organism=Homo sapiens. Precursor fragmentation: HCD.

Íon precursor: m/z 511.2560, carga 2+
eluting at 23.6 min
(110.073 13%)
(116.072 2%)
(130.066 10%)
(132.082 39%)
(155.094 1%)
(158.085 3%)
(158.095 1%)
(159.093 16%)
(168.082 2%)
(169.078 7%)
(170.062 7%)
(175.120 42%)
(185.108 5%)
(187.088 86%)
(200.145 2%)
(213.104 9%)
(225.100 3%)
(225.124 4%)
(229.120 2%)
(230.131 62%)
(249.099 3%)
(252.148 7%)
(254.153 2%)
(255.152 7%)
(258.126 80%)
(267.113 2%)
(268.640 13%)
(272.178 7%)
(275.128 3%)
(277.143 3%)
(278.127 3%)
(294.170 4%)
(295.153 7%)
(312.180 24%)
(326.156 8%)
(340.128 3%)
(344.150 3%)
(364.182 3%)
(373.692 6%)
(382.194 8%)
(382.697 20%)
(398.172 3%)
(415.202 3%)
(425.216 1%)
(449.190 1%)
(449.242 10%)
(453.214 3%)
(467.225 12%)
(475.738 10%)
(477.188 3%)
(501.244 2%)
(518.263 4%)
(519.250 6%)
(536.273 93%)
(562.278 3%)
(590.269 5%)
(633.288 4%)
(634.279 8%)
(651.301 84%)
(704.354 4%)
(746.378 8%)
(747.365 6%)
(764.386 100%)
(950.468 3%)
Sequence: AWLDSHHR, probability 99%
Modified residues: none | Theoretical neutral mass: 1020.4890 Da | Bonds covered: 7 of 7 | Organism: Homo sapiens | Order not fixed by the main ion series: none
Ion assignments: H immonium 110.073 | y1-NH3 158.095 | W immonium 159.093 | y1 175.120 | int SH 225.100 | int LD 229.120 | a2 230.131 | b2 258.126 | y4++ 268.640 | int HH 275.128 | y2-H2O 294.170 | y2-NH3 295.153 | y2 312.180 | y5++ 326.156 | int DSH 340.128 | y6-H2O++ 373.692 | y6++ 382.697 | int WLD 415.202 | y3 449.242 | int LDSH 453.214 | y7-NH3++ 467.225 | y7++ 475.738 | int DSHH 477.188 | y4-H2O 518.263 | y4-NH3 519.250 | y4 536.273 | y5-H2O 633.288 | y5-NH3 634.279 | y5 651.301 | y6-H2O 746.378 | y6-NH3 747.365 | y6 764.386 | y7 950.468